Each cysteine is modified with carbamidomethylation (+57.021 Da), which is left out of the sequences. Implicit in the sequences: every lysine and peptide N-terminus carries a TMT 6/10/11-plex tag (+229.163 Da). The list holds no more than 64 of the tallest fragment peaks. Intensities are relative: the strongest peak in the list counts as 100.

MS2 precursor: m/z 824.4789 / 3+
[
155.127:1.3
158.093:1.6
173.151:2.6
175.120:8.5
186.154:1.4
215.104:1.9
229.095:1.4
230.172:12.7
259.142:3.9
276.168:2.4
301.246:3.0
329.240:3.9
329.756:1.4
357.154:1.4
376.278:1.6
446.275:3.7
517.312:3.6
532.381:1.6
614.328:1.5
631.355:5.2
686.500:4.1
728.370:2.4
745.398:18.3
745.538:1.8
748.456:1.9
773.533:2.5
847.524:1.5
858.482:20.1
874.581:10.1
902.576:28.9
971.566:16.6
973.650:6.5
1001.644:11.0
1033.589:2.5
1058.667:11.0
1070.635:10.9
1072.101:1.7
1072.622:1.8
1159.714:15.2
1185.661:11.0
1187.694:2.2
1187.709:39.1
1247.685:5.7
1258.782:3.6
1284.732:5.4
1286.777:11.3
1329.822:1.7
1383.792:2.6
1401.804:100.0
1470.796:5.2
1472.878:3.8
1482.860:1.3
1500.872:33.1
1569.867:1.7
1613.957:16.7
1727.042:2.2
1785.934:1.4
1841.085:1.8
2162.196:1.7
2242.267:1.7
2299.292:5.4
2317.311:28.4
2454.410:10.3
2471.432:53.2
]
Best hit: VKSEVGEVDVLINNAGITR (prob. 99%)
Formula: C102[13C]8H189N27[15N]2O34; Calculated monoisotopic mass: 2470.4161 Da; Mass error: -0.5 ppm; Bond coverage: 17 of 18; From protein: Acetoacetyl-CoA reductase (phaB, P14697); Position in protein: 75-93; Order taken from the database: G16-I17
Explained peaks:
175.120  y1
276.168  y2
446.275  y4
517.312  y5
631.355  y6
745.398  y7
858.482  y8
971.566  y9
1070.635  y10
1185.661  y11
1284.732  y12
1470.796  y14
1569.867  y15
1785.934  y17
1072.101  y18++
329.240  b1
686.500  b2
773.533  b3
902.576  b4
1001.644  b5
1058.667  b6
1187.709  b7
1286.777  b8
1401.804  b9
1500.872  b10
1613.957  b11
1727.042  b12
1841.085  b13
158.093  y1-NH3
259.142  y2-NH3
614.328  y6-NH3
728.370  y7-NH3
1383.792  b9-H2O
1482.860  b10-H2O
1033.589  b16-NH3++
301.246  a1
745.538  a3
874.581  a4
973.650  a5
1159.714  a7
1258.782  a8
1472.878  a10
2471.432  prec
215.104  VD internal
229.095  NN internal
357.154  NNAG internal
230.172  cleaved tag

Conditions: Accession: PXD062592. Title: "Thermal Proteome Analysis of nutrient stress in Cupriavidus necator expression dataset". Material from Cupriavidus necator H16 was analysed. Recorded for this sample: strain: H16; material: cells. Digested with trypsin. The experiment used Q Exactive as its mass spectrometer. Where isotope peaks gave a fragment's charge, it was converted to its singly charged m/z.